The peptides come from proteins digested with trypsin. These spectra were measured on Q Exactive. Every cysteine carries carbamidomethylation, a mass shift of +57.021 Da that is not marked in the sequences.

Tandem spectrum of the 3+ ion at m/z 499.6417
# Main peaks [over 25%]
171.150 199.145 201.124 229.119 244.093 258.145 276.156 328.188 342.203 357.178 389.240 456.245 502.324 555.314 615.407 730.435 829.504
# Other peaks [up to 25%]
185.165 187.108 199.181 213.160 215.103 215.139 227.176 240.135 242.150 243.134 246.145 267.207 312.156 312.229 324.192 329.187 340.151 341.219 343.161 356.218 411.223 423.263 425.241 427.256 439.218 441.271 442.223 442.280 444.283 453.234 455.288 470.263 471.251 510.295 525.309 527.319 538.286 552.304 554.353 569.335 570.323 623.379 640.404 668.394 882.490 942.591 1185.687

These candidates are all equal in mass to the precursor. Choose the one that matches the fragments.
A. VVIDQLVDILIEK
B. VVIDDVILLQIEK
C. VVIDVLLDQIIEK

A, which is VVIDQLVDILIEK.

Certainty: 99%
Ions assigned:
171.15  a2
185.17  internal VI-CO
187.11  internal VD-CO
199.15  b2
199.18  internal IL-CO
201.12  internal ID-CO
213.16  internal VI
215.10  internal VD
215.14  internal IE-CO
227.18  internal IL
229.12  internal ID
242.15  internal QL
243.13  internal IE
244.09  internal DQ
258.15  y2-H2O
276.16  y2
312.23  b3
328.19  internal VID
341.22  internal QLV
342.20  internal DIL
356.22  internal LIE
357.18  internal IDQ
389.24  y3
427.26  b4
441.27  internal LVDI
455.29  internal DILI
456.25  internal VIDQ
470.26  internal IDQL
502.32  y4
527.32  y9-NH3^2
538.29  b5-NH3
555.31  b5
615.41  y5
640.40  a6
668.39  b6
730.44  y6
829.50  y7
882.49  b8
942.59  y8